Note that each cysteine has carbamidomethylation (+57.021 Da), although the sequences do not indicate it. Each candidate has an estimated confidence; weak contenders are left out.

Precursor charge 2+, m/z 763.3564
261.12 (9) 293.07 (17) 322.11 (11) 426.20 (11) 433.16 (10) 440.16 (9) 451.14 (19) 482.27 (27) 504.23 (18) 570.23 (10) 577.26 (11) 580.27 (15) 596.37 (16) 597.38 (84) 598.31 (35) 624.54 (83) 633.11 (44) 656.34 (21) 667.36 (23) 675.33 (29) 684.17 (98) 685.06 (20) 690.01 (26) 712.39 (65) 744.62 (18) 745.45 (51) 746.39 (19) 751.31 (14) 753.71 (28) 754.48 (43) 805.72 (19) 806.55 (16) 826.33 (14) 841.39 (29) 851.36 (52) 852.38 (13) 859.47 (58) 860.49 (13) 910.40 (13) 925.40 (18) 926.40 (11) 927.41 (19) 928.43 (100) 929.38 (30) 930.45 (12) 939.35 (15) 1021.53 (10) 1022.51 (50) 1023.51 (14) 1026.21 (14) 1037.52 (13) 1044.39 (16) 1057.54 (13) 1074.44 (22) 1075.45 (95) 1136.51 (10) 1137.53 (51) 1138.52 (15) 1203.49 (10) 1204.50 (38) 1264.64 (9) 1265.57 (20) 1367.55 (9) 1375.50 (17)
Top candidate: SAYEFSETESMLK[Label:2H(4)] [0.99]
Modifications: a SILAC label on K13
Molecular formula: C66H96[2H]4N14O25S
Calculated mass: 1524.6956 Da
Mass error: +1.7 ppm
Share of listed intensity explained: 37%
Bonds covered: 8 of 12
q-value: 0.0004
Taxon: Homo sapiens
Order taken from the database: S1-A2, T8-E9, S10-L12
Assignments: 322.11 is b3, 433.16 is b4-H2O, 451.14 is b4, 482.27 is y4, 570.23 is a5, 580.27 is b5-H2O, 684.17 is y11++, 712.39 is y6, 754.48 is precursor-H2O++, 841.39 is y7, 910.40 is y8-H2O, 928.43 is y8, 929.38 is y8 iso1, 1044.39 is b9, 1075.45 is y9, 1204.50 is y10, 1367.55 is y11, 1375.50 is b12

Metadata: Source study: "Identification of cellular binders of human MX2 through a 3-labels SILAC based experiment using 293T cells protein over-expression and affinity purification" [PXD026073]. Species: Homo sapiens. Recorded for this sample: strain: 293T; material: cell lysate; extract: streptavidin affinity purification. Digest: trypsin. Data acquired on LTQ Orbitrap Velos. Expect fragment mass errors of up to 0.5 m/z.